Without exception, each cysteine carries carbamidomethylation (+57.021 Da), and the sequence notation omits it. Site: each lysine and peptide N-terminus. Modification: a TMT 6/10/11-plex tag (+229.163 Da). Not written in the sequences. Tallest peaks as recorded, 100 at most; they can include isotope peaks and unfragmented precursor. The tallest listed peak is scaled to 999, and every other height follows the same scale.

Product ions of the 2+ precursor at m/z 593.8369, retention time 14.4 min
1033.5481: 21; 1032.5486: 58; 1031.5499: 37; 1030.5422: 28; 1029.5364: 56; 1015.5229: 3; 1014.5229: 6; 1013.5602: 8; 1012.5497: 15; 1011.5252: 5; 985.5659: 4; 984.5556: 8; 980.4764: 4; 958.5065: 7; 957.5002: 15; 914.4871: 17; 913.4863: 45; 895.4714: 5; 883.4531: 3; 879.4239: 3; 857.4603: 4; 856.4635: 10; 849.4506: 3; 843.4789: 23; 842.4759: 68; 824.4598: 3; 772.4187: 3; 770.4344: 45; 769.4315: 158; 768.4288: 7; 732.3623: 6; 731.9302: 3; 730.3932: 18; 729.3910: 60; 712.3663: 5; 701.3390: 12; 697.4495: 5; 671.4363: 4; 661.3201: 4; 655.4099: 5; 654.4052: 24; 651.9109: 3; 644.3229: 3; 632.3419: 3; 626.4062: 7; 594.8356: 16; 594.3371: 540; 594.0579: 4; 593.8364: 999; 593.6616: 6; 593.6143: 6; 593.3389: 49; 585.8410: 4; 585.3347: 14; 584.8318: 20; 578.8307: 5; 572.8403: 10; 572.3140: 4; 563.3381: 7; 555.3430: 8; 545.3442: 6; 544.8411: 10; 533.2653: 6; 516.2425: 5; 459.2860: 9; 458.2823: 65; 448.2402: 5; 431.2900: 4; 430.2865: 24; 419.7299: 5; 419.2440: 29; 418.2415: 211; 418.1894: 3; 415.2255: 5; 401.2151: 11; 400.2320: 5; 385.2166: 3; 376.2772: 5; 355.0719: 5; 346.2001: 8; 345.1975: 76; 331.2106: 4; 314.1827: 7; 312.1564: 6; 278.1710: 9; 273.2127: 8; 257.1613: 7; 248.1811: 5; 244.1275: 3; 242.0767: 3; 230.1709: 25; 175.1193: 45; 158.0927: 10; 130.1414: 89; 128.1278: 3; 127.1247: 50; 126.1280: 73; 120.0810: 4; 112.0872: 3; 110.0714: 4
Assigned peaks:
175.1193,y1
331.2106,y3
418.2415,y4
533.2653,y5
632.3419,y6
729.3910,y7
842.4759,y8
345.1975,b1
458.2823,b2
654.4052,b4
769.4315,b5
856.4635,b6
913.4863,b7
1012.5497,b8
158.0927,y1-NH3
257.1613,y2-NH3
314.1827,y3-NH3
400.2320,y4-H2O
401.2151,y4-NH3
516.2425,y5-NH3
712.3663,y7-NH3
824.4598,y8-H2O
895.4714,b7-H2O
430.2865,a2
626.4062,a4
984.5556,a8
584.8318,p-H2O^2
593.8364,p^2
244.1275,int SGV
312.1564,int PVD
112.0872,imm R-NH3
230.1709,intact tag
126.1280,reporter
127.1247,reporter
128.1278,reporter
130.1414,reporter
346.2001,b1 isotope
419.2440,y4 isotope
431.2900,a2 isotope
459.2860,b2 isotope
585.3347,p-H2O^2 isotope
585.8410,p-H2O^2 2nd isotope
594.3371,p^2 isotope
594.8356,p^2 2nd isotope
655.4099,b4 isotope
730.3932,y7 isotope
770.4344,b5 isotope
843.4789,y8 isotope
857.4603,b6 isotope
914.4871,b7 isotope
985.5659,a8 isotope
1013.5602,b8 isotope
Peptide: DLPVDSGVR 99%
Mods: only the fixed ones | Chemical formula: C48[13C]4H88N13[15N]O17 | Precursor error: +3.0 ppm | Matched intensity: 86% | Cleavages seen: 8 of 8 | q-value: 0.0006 | Measured neutral mass: 1185.659 Da

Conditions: The analysed material came from Chlamydomonas reinhardtii. Sample details: material: extracellular vesicles from culture medium. Protease for the digest: trypsin. MS instrument: Orbitrap Fusion | fragmentation: HCD.